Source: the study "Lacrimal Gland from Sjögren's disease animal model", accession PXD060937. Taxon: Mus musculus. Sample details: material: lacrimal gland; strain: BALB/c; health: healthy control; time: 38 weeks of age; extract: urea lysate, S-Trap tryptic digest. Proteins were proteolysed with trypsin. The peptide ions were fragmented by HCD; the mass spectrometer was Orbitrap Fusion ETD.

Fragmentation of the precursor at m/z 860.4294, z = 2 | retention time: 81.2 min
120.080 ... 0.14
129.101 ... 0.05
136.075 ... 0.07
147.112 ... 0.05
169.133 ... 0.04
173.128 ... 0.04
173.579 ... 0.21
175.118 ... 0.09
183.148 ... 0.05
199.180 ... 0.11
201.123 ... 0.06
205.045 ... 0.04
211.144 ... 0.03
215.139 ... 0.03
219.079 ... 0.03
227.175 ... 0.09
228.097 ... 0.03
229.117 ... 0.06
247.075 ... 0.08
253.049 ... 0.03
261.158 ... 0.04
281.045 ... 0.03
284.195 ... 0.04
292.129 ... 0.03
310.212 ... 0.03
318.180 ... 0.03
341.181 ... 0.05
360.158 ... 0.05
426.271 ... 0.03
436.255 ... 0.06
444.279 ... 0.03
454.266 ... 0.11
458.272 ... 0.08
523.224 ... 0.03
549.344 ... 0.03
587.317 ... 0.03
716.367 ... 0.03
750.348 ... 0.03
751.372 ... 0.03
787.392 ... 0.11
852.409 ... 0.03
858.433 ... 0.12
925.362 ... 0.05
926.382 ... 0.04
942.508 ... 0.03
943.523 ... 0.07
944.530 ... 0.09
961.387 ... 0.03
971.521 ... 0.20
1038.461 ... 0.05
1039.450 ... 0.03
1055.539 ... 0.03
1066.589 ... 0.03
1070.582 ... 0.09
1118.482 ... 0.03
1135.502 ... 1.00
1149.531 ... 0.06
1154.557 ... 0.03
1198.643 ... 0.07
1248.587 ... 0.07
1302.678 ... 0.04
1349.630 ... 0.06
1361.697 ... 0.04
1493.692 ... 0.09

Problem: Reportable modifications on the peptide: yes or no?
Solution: Yes, it has methylthio (MMTS) blocking on C9.

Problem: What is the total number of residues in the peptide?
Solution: 15 residues in total.

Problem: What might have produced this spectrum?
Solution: LLGSTIPLC[+45.9877]SAQWER
Assignment confidence: near certain, 99%

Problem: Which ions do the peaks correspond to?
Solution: 175.118: y1+, 199.180: a2+, 227.175: b2+, 284.195: b3+, 454.266: b5-H2O+, 925.362: y7+, 1118.482: y9-NH3+, 1135.502: y9+, 1248.587: y10+, 1349.630: y11+, 1493.692: y13+
Probably co-isolated: DMLYQVLAAEEPSVR (2+, m/z 860.93): 247.075: b2+, 360.158: b3+, 458.272: y4+, 523.224: b4+, 587.317: y5+, 750.348: b6+, 787.392: y7+, 858.433: y8+, 1070.582: y10+, 1198.643: y11+, 1361.697: y12+